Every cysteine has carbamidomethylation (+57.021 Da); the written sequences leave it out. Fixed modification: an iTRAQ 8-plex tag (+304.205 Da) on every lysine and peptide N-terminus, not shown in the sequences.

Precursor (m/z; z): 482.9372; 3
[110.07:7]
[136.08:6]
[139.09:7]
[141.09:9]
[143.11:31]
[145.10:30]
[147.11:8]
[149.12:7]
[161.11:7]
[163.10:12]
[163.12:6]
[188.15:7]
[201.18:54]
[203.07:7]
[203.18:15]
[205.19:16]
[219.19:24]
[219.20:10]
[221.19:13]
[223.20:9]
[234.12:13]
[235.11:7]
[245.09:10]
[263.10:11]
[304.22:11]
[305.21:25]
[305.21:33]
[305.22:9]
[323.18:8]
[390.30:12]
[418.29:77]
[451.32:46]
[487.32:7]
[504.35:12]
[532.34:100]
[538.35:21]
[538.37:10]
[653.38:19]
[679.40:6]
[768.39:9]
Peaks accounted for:
y_1+	451.32
y_2+	538.35
y_3+	653.38
y_4+	768.39
b_1+	418.29
b_2+	532.34
b_3+	679.40
a_1+	390.30
a_2+	504.35
internal DS	203.07
internal FD	263.10
whole tag	305.21
Candidate peptides:
* INFDDSK	0.99
Modifications: only the fixed ones
Monoisotopic mass: 1445.7976 Da
Error: -5.4 ppm
Share of listed intensity explained: 47%
Protein: PH domain-containing protein (SWAP70, A0ABI7Y772)
Residues: 164-170
Taxon: Felis catus
Observed mass: 1445.790 Da

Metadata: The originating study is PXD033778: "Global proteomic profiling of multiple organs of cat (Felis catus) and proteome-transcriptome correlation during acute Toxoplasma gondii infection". Sample species: Felis catus. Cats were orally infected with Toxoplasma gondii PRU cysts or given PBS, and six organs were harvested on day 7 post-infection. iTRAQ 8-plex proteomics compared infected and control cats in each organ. The enzyme used for digestion was trypsin. Spectra were acquired on TripleTOF 5600.